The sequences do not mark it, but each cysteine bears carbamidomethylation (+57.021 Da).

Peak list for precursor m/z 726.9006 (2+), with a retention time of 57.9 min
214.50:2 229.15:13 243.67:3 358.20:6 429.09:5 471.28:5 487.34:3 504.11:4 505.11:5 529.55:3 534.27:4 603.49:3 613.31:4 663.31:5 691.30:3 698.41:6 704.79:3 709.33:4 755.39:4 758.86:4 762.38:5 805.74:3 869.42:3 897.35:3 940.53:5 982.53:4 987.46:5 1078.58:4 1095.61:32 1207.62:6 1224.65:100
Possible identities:
1) LGNEVLENLIEPL (prob. 0.99)
PTMs: none
Formula: C65H109N15O22
Calculated monoisotopic mass: 1451.7872 Da
Precursor mass error: -0.4 ppm
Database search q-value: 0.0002
Termini: one end was not made by the enzyme
Order not fixed by the main ion series: L1-V5, L6-E7, N8-L9, P12-L13
Assigned peaks:
214.50 2 ?
229.15 13 y2
243.67 3 ?
358.20 6 y3
429.09 5 ?
471.28 5 y4
487.34 3 ?
504.11 4 ?
505.11 5 ?
529.55 3 ?
534.27 4 ?
603.49 3 ?
613.31 4 ?
663.31 5 ?
691.30 3 ?
698.41 6 y6
704.79 3 ?
709.33 4 ?
755.39 4 b7
758.86 4 ?
762.38 5 ?
805.74 3 ?
869.42 3 ?
897.35 3 ?
940.53 5 y8
982.53 4 b9
987.46 5 ?
1078.58 4 b10-NH3
1095.61 32 b10
1207.62 6 b11-NH3
1224.65 100 b11

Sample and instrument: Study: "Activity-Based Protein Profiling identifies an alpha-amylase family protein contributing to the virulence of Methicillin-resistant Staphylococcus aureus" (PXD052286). The analysed material came from Staphylococcus aureus. Recorded for this sample: strain: USA300 JE2; material: cells; medium: tryptic soy agar with 100 mM MgCl2; time: 24 h growth; extract: streptavidin enrichment of probe-labelled proteins. Enzymatic digestion was performed using trypsin. Fragmentation was carried out by CID, with LTQ Orbitrap as the instrument.